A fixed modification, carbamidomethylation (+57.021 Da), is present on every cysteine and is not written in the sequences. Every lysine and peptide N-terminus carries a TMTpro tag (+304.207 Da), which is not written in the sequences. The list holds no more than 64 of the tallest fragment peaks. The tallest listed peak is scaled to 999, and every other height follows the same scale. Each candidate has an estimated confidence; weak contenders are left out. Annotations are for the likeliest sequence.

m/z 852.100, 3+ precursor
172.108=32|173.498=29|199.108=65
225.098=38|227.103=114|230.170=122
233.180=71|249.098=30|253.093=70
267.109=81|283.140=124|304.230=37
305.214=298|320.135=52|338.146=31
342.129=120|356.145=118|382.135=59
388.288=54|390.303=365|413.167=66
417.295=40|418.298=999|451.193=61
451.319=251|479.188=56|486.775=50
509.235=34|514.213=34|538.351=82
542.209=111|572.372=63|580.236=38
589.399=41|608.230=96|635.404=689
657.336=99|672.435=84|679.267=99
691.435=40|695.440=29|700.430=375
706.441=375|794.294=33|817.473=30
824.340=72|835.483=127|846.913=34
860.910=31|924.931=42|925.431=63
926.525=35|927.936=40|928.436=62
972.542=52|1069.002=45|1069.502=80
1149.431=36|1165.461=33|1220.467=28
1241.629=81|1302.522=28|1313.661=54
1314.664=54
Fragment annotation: int PE-CO (199.108); int DH-CO (225.098); int PE (227.103); int HE-H2O (249.098); int DH (253.093); int HE (267.109); int PGQ (283.140); cleaved tag (305.214); int HEA-H2O (320.135); int HEA (338.146); int PED (342.129); int PEE (356.145); int EDH (382.135); a1 (390.303); int PEEG (413.167); b1 (418.298); y1 (451.319); int PEDH (479.188); y6^2 (486.775); int PGQPE (509.235); y2 (538.351); int PEEGE (542.209); b3 (572.372); int PEDHE (608.230); y3 (635.404); y9^2 (657.336); a4 (672.435); int PEDHEA (679.267); b4 (700.430); y4 (706.441); y5-H2O (817.473); y5 (835.483); b14^2 (924.931); b14^2 13C (925.431); b6 (926.525); y14^2 (927.936); y14^2 13C (928.436); y6 (972.542); y17^2 (1069.002); y17^2 13C (1069.502); b9 (1241.629); y9 (1313.661); y9 13C (1314.664)
Best match: LPGQPEEGEPEDHEAPSK
ID confidence: 99%
Modified residues: only the fixed ones | Backbone bonds with an ion: 11 of 17 | Protein: Cell growth-regulating nucleolar protein (Lyar, Q6AYK5) | Location: 296-313 | Taxon: Rattus norvegicus | Residues whose order the peaks leave open: P2-G3, P5-E6, E7-E9, P10-D12

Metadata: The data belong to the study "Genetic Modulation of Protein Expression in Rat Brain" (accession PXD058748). Sample origin: Rattus norvegicus. Recorded for this sample: material: whole brain. The peptides result from digestion with trypsin. Instrument: Orbitrap Fusion (fragmentation by HCD).